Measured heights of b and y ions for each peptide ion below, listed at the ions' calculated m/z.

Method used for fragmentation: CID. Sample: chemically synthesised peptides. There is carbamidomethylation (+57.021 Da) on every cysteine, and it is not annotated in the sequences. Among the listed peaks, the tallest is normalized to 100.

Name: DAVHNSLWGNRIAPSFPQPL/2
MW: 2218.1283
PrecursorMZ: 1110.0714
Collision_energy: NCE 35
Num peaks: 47
357.213 1 y3
423.199 4 b4
454.266 18 y4
537.242 4 b5
547.754 1 b10^2
563.324 1 y10^2
601.334 7 y5
620.346 1 y11^2
624.274 4 b6
648.857 1 y12^2
688.366 1 y6
717.865 3 b13^2
737.358 8 b7
741.896 1 y13^2
766.392 1 b14^2
785.419 56 y7
798.438 1 y14^2
809.908 2 b15^2
856.456 15 y8
883.442 11 b16^2
898.976 1 y16^2
923.437 14 b8
931.968 5 b17^2
967.505 25 y17^2
969.540 4 y9
980.458 4 b9
995.998 81 b18^2
1017.039 2 y18^2
1044.524 8 b19^2
1052.558 11 y19^2
1094.501 3 b10
1125.641 5 y10
1239.684 4 y11
1250.603 8 b11
1296.706 24 y12
1363.687 19 b12
1434.724 100 b13
1482.785 19 y13
1531.776 2 b14
1595.869 5 y14
1618.808 5 b15
1682.901 6 y15
1765.877 30 b16
1796.944 7 y16
1862.930 1 b17
1934.003 1 y17
1990.988 1 b18

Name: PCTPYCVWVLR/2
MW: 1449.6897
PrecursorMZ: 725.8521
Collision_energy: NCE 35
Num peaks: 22
258.091 15 b2
288.203 2 y2
359.138 19 b3
387.271 5 y3
456.191 1 b4
498.260 1 y7^2
546.787 7 y8^2
573.351 13 y4
597.310 10 y9^2
619.254 2 b5
672.419 7 y5
677.326 5 y10^2
779.285 1 b6
832.450 13 y6
878.354 4 b7
995.513 6 y7
1064.433 2 b8
1092.566 100 y8
1163.501 2 b9
1193.614 50 y9
1276.585 3 b10
1353.644 2 y10

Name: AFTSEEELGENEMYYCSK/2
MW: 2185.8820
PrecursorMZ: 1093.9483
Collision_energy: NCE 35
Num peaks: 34
320.160 1 b3
394.175 15 y3
407.193 1 b4
536.235 2 b5
557.239 36 y4
612.239 1 y9^2
665.278 3 b6
697.292 1 y11^2
720.302 34 y5
794.320 9 b7
826.334 1 y13^2
851.343 25 y6
890.856 5 y14^2
907.404 25 b8
934.372 2 y15^2
964.426 8 b9
980.385 13 y7
984.896 4 y16^2
1058.430 2 y17^2
1094.428 1 y8
1207.511 5 b11
1223.471 20 y9
1280.492 100 y10
1336.554 12 b12
1393.576 29 y11
1467.594 14 b13
1522.619 14 y12
1630.658 20 b14
1651.661 9 y13
1780.704 2 y14
1793.721 11 b15
1867.736 1 y15
1953.752 4 b16
1968.784 1 y16

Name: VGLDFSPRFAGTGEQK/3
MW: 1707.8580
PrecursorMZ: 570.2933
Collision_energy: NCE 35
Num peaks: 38
202.611 1 y3^2
231.121 1 y4^2
270.181 4 b3
275.171 2 y2
310.156 1 y6^2
345.674 1 y7^2
385.208 10 b4
404.214 1 y3
419.209 1 y8^2
461.235 1 y4
497.259 2 y9^2
510.269 1 b9^2
532.277 6 b5
545.786 21 y10^2
545.788 21 b10^2
562.283 2 y5
574.298 1 b11^2
589.302 33 y11^2
619.305 5 y6
619.309 5 b6
624.822 1 b12^2
662.836 67 y12^2
690.342 1 y7
716.361 1 b7
717.854 4 b14^2
720.349 52 y13^2
776.891 65 y14^2
781.884 1 b15^2
805.402 100 y15^2
837.410 1 y8
872.462 1 b8
993.511 1 y9
1019.531 1 b9
1090.564 1 y10
1090.568 1 b10
1147.589 1 b11
1248.637 1 b12
1434.701 1 b14

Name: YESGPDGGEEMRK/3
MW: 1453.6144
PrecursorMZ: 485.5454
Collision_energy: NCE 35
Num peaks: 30
147.113 1 y1
217.631 1 y3^2
282.152 1 y4^2
293.113 15 b2
303.214 1 y2
346.673 1 y5^2
375.184 1 y6^2
380.145 1 b3
403.695 4 y7^2
434.254 1 y3
437.167 1 b4
461.208 1 y8^2
509.735 2 y9^2
534.219 1 b5
538.245 4 y10^2
563.297 1 y4
581.761 100 y11^2
646.283 4 y12^2
649.246 1 b6
654.762 1 b12^2
692.340 1 y5
706.268 1 b7
749.361 1 y6
763.289 1 b8
806.383 1 y7
892.332 1 b9
921.409 1 y8
1018.462 1 y9
1021.375 1 b10
1152.415 1 b11

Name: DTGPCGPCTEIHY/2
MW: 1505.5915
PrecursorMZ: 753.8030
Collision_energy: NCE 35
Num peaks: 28
217.082 1 b2
274.103 1 b3
319.140 11 y2
371.156 1 b4
432.224 7 y3
460.203 1 y7^2
488.713 1 y8^2
531.187 10 b5
561.267 9 y4
568.729 7 y9^2
588.208 11 b6
617.255 65 y10^2
645.766 100 y11^2
662.314 12 y5
663.266 23 b12^2
685.261 1 b7
696.290 11 y12^2
822.345 3 y6
845.292 4 b8
919.398 44 y7
946.339 5 b9
976.419 61 y8
1075.382 3 b10
1136.450 7 y9
1188.466 6 b11
1233.503 5 y10
1290.524 3 y11
1325.525 1 b12

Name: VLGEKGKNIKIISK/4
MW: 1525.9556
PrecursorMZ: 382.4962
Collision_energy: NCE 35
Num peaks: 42
147.113 1 y1
174.118 1 y3^2
213.160 4 b2
230.660 1 y4^2
234.145 1 y2
234.502 1 y6^3
238.150 1 b7^3
264.163 1 b5^2
270.181 1 b3
276.164 1 b8^3
294.708 1 y5^2
315.215 1 y8^3
334.222 1 y9^3
347.229 1 y3
351.250 1 y6^2
356.557 1 b10^3
356.721 1 b7^2
394.252 1 b11^3
399.224 1 b4
408.271 1 y7^2
438.942 100 y12^3
460.313 1 y4
472.319 1 y8^2
476.636 53 y13^3
500.829 2 y9^2
527.319 1 b5
534.332 1 b10^2
564.877 1 y10^2
584.340 1 b6
588.408 1 y5
590.874 1 b11^2
629.398 1 y11^2
647.416 1 b12^2
657.909 1 y12^2
701.492 1 y6
712.435 1 b7
714.451 1 y13^2
815.535 1 y7
826.478 1 b8
939.562 1 b9
943.630 1 y8
1000.651 1 y9

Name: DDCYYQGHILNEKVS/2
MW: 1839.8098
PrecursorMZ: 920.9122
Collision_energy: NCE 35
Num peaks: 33
333.213 3 y3
391.092 5 b3
462.256 2 y4
470.267 1 y8^2
520.182 1 b8^2
554.155 3 b4
576.299 6 y5
633.266 1 b10^2
644.338 2 y11^2
689.383 10 y6
690.288 4 b11^2
717.218 9 b5
725.870 3 y12^2
754.809 5 b12^2
802.467 6 y7
805.885 19 y13^2
818.857 7 b13^2
845.277 6 b6
863.399 16 y14^2
868.391 100 b14^2
902.299 35 b7
939.526 3 y8
996.547 11 y9
1039.357 11 b8
1124.606 7 y10
1152.442 18 b9
1265.526 26 b10
1287.669 8 y11
1379.568 9 b11
1450.733 1 y12
1508.611 16 b12
1610.763 1 y13
1636.706 1 b13

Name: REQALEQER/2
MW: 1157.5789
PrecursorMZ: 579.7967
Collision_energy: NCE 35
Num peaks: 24
175.119 14 y1
243.127 2 b4^2
281.135 1 y4^2
286.151 3 b2
299.669 1 b5^2
304.162 3 y2
364.190 3 b6^2
373.196 2 y6^2
414.210 14 b3
428.220 4 b7^2
432.220 27 y3
437.225 5 y7^2
485.247 19 b4
492.741 13 b8^2
501.746 16 y8^2
561.263 100 y4
598.331 21 b5
674.347 11 y5
727.373 35 b6
745.384 12 y6
855.432 17 b7
873.442 11 y7
984.474 39 b8
1002.485 11 y8

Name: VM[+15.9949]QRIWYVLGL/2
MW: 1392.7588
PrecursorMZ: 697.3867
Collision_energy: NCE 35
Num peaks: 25
247.111 1 b2
302.207 13 y3
375.170 1 b3
401.276 5 y4
415.721 1 b6^2
497.252 19 b7^2
510.305 2 y8^2
531.271 3 b4
546.787 74 b8^2
564.339 10 y5
574.335 1 y9^2
603.329 100 b9^2
631.839 77 b10^2
644.355 8 b5
647.852 1 y10^2
750.419 5 y6
830.434 17 b6
863.503 1 y7
993.497 18 b7
1019.604 2 y8
1092.566 44 b8
1147.662 2 y9
1205.650 3 b9
1262.671 1 b10
1294.698 1 y10

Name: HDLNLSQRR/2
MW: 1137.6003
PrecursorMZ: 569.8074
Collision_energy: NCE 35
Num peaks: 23
175.119 3 y1
253.093 5 b2
273.659 1 y4^2
297.156 1 b5^2
330.201 1 y5^2
331.220 1 y2
366.177 1 b3
387.222 1 y6^2
404.701 1 b7^2
443.764 100 y7^2
459.279 1 y3
480.220 2 b4
482.752 1 b8^2
501.278 7 y8^2
546.311 2 y4
593.304 1 b5
659.395 1 y5
680.336 1 b6
773.438 1 y6
808.395 1 b7
886.522 2 y7
964.496 7 b8
1001.549 1 y8

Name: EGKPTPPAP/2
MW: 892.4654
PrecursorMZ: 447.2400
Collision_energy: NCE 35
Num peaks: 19
187.071 6 b2
187.108 6 y2
257.137 1 b5^2
284.160 3 y3
305.663 1 b6^2
315.166 3 b3
354.190 4 b7^2
354.208 4 y7^2
381.213 82 y4
389.708 18 b8^2
412.219 1 b4
482.261 1 y5
513.267 15 b5
579.314 12 y6
610.320 1 b6
707.372 5 b7
707.409 5 y7
764.430 1 y8
778.409 100 b8